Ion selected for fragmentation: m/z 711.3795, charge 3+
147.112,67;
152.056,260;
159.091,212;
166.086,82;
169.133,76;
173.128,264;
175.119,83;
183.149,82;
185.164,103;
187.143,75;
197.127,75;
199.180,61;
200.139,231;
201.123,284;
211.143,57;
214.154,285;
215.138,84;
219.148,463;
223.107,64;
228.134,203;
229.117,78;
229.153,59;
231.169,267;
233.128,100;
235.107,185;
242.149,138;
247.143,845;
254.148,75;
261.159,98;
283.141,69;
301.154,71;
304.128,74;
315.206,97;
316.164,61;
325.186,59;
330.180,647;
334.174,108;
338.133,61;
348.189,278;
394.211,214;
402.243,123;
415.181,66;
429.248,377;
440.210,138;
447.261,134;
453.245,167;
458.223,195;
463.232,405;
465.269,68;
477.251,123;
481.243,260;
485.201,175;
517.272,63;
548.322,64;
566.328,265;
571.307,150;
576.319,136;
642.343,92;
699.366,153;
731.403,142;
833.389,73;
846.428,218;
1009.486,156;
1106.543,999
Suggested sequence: (cam)-ALSEIAGITLPYDTLDQVR
Match probability: 75%
Ion assignments:
- y1, 175.119
- a2, 214.154
- b2, 242.149
- y3, 402.243
- b4-H2O, 440.210
- b4, 458.223
- y4, 517.272
- b5, 571.307
- b6, 642.343
- b7, 699.366
- y6, 731.403
- y7, 846.428
- y8, 1009.486
- y9, 1106.543

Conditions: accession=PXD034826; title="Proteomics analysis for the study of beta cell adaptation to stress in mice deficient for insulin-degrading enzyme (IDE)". Sample source (organism): Mus musculus. Recorded for this sample: strain: NOD; material: pancreatic islets. Proteins were proteolysed with trypsin. Measurements were performed with timsTOF as the instrument. Peaks come from MaxQuant's processed lists, in which most multiply charged fragments are given as 1+.